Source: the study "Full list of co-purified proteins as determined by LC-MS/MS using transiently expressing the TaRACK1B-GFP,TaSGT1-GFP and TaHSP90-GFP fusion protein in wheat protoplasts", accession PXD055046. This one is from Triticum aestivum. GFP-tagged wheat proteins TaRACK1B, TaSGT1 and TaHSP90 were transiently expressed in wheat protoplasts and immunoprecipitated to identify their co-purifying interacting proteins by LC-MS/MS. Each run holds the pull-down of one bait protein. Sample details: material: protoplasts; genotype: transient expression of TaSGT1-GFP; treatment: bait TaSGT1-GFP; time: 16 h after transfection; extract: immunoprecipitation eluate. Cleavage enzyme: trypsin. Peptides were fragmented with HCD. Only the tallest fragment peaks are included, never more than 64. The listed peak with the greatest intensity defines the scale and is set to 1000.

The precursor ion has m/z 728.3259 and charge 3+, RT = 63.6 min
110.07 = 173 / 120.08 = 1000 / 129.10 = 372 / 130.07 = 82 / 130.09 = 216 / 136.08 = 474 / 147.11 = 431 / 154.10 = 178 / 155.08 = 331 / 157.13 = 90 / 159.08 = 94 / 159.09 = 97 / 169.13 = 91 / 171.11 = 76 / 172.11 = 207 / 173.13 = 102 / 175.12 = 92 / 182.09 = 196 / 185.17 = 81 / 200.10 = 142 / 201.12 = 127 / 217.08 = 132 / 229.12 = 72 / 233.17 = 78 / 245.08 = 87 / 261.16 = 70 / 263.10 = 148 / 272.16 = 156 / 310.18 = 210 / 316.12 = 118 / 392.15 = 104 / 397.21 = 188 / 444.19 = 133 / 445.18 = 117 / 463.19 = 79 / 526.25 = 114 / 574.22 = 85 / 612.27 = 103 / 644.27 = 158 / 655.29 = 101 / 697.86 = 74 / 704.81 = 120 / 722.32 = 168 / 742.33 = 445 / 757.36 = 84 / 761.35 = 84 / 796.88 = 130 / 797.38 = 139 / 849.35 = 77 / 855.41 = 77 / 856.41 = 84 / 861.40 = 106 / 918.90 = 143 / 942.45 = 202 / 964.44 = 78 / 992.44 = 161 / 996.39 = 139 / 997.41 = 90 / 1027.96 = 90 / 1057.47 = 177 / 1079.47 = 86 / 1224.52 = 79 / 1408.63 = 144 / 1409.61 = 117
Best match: QAFDEAISELDSLSEESYK with a sodium ion in place of a proton (+21.982 Da) (unlocalised)
How sure: good, 90%
Explained peaks: imm F = 120.08 | y1-H2O = 129.10 | y1-NH3 = 130.09 | imm Y = 136.08 | y1 = 147.11 | a2 = 172.11 | internal IS-CO = 173.13 | b2-H2O = 182.09 | b2 = 200.10 | internal IS = 201.12 | internal SE = 217.08 | internal DE = 245.08 | internal FD = 263.10 | internal AIS = 272.16 | y2 = 310.18 | internal DEA = 316.12 | internal FDE = 392.15 | y3 = 397.21 | b4-H2O = 444.19 | b4-NH3 = 445.18 | internal AFDE = 463.19 | y4 = 526.25 | b5-NH3 = 574.22 | b6-H2O = 644.27 | y5 = 655.29 | y12^2+ = 704.81 | p-H2O^3+ = 722.32 | y6 = 742.33 | b7-H2O = 757.36 | y13^2+ = 761.35 | y14^2+ = 796.88 | y14^2+ 13C = 797.38 | y7 = 855.41 | y15^2+ = 861.40 | y16^2+ = 918.90 | y8 = 942.45 | y17^2+ = 992.44 | y18^2+ = 1027.96 | y9 = 1079.47 | b11-NH3 = 1224.52 | y12 = 1408.63